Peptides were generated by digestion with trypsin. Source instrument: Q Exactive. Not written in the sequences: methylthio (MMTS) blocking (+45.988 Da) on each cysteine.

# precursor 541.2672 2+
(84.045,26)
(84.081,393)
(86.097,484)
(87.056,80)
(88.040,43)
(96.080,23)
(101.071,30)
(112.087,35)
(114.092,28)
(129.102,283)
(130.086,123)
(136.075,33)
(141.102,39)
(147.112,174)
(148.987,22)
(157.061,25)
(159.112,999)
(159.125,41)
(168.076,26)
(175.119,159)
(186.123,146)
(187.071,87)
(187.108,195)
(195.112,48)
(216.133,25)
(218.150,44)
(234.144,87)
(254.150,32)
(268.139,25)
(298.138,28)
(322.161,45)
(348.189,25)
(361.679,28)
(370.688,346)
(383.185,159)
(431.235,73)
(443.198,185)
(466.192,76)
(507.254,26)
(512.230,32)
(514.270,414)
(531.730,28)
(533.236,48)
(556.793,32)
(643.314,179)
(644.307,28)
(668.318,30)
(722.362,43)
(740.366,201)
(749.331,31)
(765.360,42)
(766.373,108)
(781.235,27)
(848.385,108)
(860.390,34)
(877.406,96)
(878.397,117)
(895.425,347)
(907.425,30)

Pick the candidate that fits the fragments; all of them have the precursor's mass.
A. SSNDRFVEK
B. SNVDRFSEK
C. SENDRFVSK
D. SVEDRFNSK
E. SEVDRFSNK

Answer: D, SVEDRFNSK. Count the b and y ions that match: 1 for A, 1 for B, 4 for C, 7 for D and 3 for E.

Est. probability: 0.99
Identified fragments: 84.05 (immonium E-H2O); 84.08 (immonium K-NH3); 87.06 (immonium N); 88.04 (immonium D); 112.09 (immonium R-NH3); 129.10 (y1-H2O); 130.09 (y1-NH3); 147.11 (y1); 159.11 (a2); 187.11 (b2); 216.13 (y2-H2O); 234.14 (y2); 298.14 (b3-H2O); 348.19 (y3); 766.37 (y6); 848.39 (b7); 877.41 (y7-H2O); 878.40 (y7-NH3); 895.43 (y7)